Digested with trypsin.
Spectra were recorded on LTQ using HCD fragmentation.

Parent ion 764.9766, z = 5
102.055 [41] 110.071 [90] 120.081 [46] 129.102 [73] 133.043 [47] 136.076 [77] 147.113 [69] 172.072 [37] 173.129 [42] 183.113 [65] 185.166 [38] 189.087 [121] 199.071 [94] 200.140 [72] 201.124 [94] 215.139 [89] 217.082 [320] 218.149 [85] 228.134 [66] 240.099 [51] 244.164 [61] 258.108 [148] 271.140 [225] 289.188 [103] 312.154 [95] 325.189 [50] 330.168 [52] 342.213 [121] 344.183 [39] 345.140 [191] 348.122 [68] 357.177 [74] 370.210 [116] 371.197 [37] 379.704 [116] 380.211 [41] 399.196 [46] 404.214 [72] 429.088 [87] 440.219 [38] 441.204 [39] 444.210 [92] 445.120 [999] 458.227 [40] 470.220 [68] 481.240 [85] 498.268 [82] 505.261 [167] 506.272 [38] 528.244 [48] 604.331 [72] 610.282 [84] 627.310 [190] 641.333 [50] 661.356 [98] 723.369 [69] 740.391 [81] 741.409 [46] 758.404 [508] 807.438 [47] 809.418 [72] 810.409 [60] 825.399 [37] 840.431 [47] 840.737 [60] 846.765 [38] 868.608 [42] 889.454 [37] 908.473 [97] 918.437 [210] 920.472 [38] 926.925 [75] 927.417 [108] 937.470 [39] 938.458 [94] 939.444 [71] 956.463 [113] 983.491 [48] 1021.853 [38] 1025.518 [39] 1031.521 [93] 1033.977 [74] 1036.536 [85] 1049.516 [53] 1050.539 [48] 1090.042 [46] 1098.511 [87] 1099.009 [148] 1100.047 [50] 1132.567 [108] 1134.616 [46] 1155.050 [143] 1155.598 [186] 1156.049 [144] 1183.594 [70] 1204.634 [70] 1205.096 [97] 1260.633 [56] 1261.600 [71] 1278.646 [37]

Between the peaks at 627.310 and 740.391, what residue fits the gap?
The spacing of 113.081 matches leucine or isoleucine (L/I), whose residue mass is 113.084.

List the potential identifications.
VGNVQELSELSEQVLETLHDAMHETLC(cam)PGVTDAAK
Conf.: 99%

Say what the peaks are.
y8: 758.404
internal-SE: 217.082
b3: 271.140
y9: 918.437
internal-SEQ: 345.140
b6: 627.310
y5: 505.261
internal-QE: 258.108
y20++ iso1: 1099.009
y21++: 1155.050
internal-SE-CO: 189.087
a4: 342.213
b4: 370.210
y8++: 379.704
b9: 956.463
y11: 1132.567
y3: 289.188
y7: 661.356
internal-ELS-H2O: 312.154
internal-SE-H2O: 199.071
y2-NH3: 201.124
b9-H2O: 938.458
y10: 1031.521
internal-SEQV: 444.210
imm. H: 110.071
internal-TL: 215.139
y20++: 1098.511
b5-NH3: 481.240
y2: 218.149
b6-NH3: 610.282
b5: 498.268
b7: 740.391
y17++: 926.925
y19++: 1033.977
internal-VQE: 357.177
a2: 129.102
y6: 604.331
y2-H2O: 200.140
y4: 404.214
b8-H2O: 809.418
b9-NH3: 939.444
y12: 1261.600
b7-NH3: 723.369
y1: 147.113
internal-VQ: 228.134
b8-NH3: 810.409
internal-ELS: 330.168
internal-QE-H2O: 240.099
imm. C(cam): 133.043
internal-GNVQ: 399.196
imm. E: 102.055
internal-QELS: 458.227
internal-LET: 344.183
y8-NH3++: 371.197
internal-GN: 172.072

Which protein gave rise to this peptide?
Collagen alpha-3(VI) chain (COL6A3, P12111), residues 1799 to 1833.

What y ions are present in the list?
y1, y2, y3, y4, y5, y6, y7, y8, y9, y10, y11, y12, y17, y19, y20 and y21.

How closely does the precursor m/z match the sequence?
A theoretical m/z of 764.9732 puts the error at +4.5 ppm.